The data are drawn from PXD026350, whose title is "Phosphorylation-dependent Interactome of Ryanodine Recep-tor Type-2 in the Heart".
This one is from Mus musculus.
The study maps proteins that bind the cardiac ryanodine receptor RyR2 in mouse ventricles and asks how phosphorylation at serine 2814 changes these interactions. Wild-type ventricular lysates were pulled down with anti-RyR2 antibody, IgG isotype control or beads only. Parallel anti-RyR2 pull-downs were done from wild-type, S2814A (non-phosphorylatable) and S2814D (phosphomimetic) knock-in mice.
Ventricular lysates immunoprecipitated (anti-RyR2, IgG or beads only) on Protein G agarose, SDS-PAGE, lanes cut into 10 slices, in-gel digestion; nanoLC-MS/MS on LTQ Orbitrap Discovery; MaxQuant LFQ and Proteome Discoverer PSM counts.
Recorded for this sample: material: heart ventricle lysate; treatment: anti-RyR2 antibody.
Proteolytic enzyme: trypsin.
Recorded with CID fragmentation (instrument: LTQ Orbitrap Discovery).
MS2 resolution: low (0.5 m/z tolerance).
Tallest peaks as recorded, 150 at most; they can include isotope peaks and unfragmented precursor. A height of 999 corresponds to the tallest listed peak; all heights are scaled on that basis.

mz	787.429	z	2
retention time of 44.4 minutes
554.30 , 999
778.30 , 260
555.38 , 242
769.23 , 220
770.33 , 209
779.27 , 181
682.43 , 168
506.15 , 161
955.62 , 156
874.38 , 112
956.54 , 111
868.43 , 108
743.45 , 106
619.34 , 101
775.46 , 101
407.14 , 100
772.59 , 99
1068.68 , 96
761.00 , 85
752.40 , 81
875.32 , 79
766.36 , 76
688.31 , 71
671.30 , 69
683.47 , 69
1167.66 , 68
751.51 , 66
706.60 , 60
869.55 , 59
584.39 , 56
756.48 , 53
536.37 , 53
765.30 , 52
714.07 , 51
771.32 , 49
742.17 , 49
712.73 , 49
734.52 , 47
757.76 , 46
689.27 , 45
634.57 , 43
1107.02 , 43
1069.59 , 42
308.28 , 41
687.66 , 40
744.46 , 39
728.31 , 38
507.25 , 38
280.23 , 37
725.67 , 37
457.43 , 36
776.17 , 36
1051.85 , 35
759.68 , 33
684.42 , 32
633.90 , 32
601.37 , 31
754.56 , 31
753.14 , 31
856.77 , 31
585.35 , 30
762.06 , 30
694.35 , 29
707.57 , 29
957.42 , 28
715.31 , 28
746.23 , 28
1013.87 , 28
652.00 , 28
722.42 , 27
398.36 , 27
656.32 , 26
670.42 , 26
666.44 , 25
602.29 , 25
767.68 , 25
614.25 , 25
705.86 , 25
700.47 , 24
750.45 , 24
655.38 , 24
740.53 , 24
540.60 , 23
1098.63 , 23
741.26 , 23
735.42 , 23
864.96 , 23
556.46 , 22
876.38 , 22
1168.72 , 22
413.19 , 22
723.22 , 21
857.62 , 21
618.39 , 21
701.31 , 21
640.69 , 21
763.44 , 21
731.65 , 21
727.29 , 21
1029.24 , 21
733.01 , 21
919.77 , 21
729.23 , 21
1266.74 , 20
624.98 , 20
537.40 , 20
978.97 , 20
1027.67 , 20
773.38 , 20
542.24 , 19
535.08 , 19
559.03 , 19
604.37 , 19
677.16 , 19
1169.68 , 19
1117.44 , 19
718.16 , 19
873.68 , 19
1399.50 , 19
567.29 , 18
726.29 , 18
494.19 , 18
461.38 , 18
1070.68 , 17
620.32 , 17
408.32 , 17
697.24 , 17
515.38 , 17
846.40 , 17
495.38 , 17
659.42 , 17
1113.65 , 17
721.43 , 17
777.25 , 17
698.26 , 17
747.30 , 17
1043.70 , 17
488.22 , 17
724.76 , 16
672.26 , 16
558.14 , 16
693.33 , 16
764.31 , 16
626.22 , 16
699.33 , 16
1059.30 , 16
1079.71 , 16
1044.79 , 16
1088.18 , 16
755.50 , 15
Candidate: (+57.02)-SYVVLSWKPPGQR
Probability correct: 70%
Peak annotations: 554.30 y5+; 682.43 y6+; 868.43 y7+; 955.62 y8+; 1068.68 y9+; 1167.66 y10+; 1266.74 y11+; 407.14 b3+; 506.15 b4+; 619.34 b5+; 601.37 b5-H2O+; 688.31 b6-H2O+; 874.38 b7-H2O+; 778.30 prec-H2O++; 408.32 b3+ 13C; 507.25 b4+ 13C; 555.38 y5+ 13C; 620.32 b5+ 13C; 683.47 y6+ 13C; 869.55 y7+ 13C; 875.32 b7-H2O+ 13C; 956.54 y8+ 13C; 1069.59 y9+ 13C; 1168.72 y10+ 13C